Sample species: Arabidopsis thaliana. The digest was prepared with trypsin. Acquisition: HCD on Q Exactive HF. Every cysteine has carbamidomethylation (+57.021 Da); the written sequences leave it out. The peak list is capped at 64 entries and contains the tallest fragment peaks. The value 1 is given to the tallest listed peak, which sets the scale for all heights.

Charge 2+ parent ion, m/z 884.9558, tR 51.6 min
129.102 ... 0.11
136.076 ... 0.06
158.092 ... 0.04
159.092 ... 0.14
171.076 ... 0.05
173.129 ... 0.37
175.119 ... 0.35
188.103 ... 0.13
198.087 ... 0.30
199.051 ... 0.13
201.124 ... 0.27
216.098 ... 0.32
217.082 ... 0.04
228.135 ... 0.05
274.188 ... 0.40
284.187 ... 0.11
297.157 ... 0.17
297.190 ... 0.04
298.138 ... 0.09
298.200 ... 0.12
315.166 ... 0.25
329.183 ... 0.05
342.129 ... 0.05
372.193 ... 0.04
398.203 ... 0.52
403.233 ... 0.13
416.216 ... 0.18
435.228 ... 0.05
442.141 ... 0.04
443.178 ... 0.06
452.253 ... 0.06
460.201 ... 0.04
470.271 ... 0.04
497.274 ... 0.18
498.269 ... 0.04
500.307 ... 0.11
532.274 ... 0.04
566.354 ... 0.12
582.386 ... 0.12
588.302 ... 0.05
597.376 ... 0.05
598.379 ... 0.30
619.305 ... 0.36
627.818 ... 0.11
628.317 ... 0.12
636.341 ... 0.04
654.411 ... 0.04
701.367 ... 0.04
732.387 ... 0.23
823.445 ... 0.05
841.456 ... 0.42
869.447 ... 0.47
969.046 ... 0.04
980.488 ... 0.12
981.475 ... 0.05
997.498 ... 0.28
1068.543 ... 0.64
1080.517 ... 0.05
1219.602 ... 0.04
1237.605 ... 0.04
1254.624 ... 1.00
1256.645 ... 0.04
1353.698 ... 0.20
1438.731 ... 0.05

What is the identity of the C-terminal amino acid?
It is arginine (R).

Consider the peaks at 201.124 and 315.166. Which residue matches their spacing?
Difference 114.042, in line with asparagine (N) (residue mass 114.043).

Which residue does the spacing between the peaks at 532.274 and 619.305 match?
The gap amounts to 87.031; the matching residue is serine (S) at residue mass 87.032.

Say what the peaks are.
158.092 (y1-NH3), 159.092 (imm W), 173.129 (a2), 175.119 (y1), 188.103 (int NT-CO), 198.087 (int NT-H2O), 201.124 (b2), 216.098 (int NT), 217.082 (int SE), 228.135 (int LN), 274.188 (y2), 297.157 (b3-H2O), 298.138 (b3-NH3), 315.166 (b3), 329.183 (int LNT), 398.203 (b4-H2O), 403.233 (y3), 416.216 (b4), 435.228 (y7^2+), 497.274 (b5-H2O), 532.274 (y4), 619.305 (y5), 627.818 (y10^2+), 628.317 (y10^2+ isotope), 701.367 (b6), 732.387 (y6), 869.447 (y7), 980.488 (y8-NH3), 997.498 (y8), 1068.543 (y9), 1237.605 (y10-NH3), 1254.624 (y10), 1353.698 (y11)

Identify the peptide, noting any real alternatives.
SLNTVWAQHLSEEVR
Certainty: confident
Runners-up: none

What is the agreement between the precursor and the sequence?
The deviation from the calculated m/z of 884.9525 is +3.8 ppm.

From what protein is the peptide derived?
Large ribosomal subunit protein uL3z (ARP1, P17094), residues 101 to 115; number of other genes with the same peptide: 6.

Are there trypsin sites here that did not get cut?
Zero missed sites.